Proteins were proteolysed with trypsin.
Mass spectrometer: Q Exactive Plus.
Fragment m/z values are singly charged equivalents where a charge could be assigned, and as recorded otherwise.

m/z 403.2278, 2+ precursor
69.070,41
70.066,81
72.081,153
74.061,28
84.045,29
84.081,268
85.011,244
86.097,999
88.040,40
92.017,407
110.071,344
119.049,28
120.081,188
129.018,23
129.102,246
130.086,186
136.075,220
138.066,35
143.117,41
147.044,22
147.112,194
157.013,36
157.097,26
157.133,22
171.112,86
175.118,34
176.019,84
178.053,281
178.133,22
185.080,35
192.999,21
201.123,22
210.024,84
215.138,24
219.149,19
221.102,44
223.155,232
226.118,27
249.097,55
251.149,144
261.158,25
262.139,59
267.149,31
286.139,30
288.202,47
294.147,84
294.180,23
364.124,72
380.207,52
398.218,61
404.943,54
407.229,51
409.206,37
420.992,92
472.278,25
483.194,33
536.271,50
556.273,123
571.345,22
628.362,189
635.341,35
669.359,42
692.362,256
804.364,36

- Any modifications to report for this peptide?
  Yes, the peptide carries oxidation on M6.

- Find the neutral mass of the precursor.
  Applying (m/z − 1.00728) × 2 yields 804.441 Da.

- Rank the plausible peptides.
  IGVEIM(ox)K [0.99]

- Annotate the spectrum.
  L/I immonium	86.10
K-NH3 immonium	84.08
y6	692.36
y1-H2O	129.10
y1	147.11
y6-CH4SO	628.36
y1-NH3	130.09
V immonium	72.08
b2	171.11
y2	294.15
y3	407.23
y4	536.27
a2	143.12
y5	635.34
internal GVE	286.14
E-H2O immonium	84.05
y4-CH4SO	472.28
y5-CH4SO	571.35

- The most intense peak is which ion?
  m/z 86.097 corresponds to L/I immonium, i.e. the immonium ion of leucine or isoleucine.

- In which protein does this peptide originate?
  Glutathione hydrolase proenzyme (BKM63_21675, A0A1J7C2X1), residues 43 to 49; it is shared, with other genes numbering 1.

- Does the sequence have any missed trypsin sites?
  It has none.